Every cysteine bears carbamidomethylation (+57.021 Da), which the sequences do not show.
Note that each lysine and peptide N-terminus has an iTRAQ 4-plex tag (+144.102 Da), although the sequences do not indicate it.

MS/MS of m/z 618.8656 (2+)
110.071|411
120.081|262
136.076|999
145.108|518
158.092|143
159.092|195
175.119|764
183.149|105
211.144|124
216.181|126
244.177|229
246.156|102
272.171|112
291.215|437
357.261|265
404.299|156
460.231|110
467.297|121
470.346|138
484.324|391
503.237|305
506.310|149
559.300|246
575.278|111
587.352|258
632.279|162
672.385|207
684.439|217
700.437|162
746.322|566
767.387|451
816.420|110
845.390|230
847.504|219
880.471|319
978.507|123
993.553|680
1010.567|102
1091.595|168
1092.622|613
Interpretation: VLIFSQMVR [99%]
PTMs: only the fixed ones; Elemental formula: C54[13C]3H97N14[15N]O13S; Calculated monoisotopic mass: 1235.7182 Da; Precursor error: -1.3 ppm; Explained intensity: 35%; Cleavages seen: 4 of 8; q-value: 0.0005; Observed mass: 1235.717 Da
Fragment assignments: 120.08 -> immonium F, 145.11 -> whole tag, 158.09 -> y1-17, 175.12 -> y1, 216.18 -> a1, 244.18 -> b1, 357.26 -> b2, 470.35 -> b3, 767.39 -> y6, 880.47 -> y7, 993.55 -> y8

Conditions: Organism: Mus musculus. Recorded for this sample: material: sperm; itraq mix: Cmtm4 knockout and wild type. Proteins were subjected to digestion with trypsin. The mass spectrometer was Q Exactive.